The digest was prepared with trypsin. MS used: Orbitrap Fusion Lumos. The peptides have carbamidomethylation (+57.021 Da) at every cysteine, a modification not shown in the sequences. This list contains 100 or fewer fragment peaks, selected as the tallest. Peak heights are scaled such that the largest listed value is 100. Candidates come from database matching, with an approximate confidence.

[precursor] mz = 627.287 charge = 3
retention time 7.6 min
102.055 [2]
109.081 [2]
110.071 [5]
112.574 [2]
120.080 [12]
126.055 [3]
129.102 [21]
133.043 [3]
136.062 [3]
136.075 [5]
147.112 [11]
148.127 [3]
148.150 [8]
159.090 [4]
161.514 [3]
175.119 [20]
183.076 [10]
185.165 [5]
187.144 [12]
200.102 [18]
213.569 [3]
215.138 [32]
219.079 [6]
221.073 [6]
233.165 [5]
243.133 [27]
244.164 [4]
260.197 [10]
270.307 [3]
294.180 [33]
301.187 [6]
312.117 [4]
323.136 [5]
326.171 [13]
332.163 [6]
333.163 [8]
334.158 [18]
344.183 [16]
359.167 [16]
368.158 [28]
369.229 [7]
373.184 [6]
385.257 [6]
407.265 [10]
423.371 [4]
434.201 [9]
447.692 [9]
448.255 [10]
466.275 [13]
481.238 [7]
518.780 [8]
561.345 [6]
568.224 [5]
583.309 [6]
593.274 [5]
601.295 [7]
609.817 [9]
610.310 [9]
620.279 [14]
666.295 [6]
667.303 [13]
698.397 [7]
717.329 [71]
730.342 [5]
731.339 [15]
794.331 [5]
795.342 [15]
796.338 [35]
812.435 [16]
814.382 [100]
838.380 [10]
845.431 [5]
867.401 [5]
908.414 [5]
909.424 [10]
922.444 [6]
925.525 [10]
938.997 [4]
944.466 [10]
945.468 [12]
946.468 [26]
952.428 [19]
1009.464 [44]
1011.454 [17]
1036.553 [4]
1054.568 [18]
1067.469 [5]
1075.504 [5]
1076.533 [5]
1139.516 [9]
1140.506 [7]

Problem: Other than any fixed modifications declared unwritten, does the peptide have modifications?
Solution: No, none.

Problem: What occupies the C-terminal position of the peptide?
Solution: Arginine, R.

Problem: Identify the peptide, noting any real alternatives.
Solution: KFNYGGGNNNPPWGSDR (confidence 0.99)

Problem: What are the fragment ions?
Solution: 175.119 = y1 | 434.201 = y4 | 620.279 = y5 | 717.329 = y6 | 359.167 = y6++ | 814.382 = y7 | 334.158 = b6++ | 838.380 = b8 | 952.428 = b9 | 794.331 = y15-NH3++ | 373.184 = b3-NH3 | 593.274 = b5-NH3 | 120.080 = imm(F) | 136.075 = imm(Y) | 159.090 = imm(W)

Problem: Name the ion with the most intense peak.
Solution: What appears at m/z 814.382 is y7, namely the last 7 residues (PPWGSDR), charge 1+.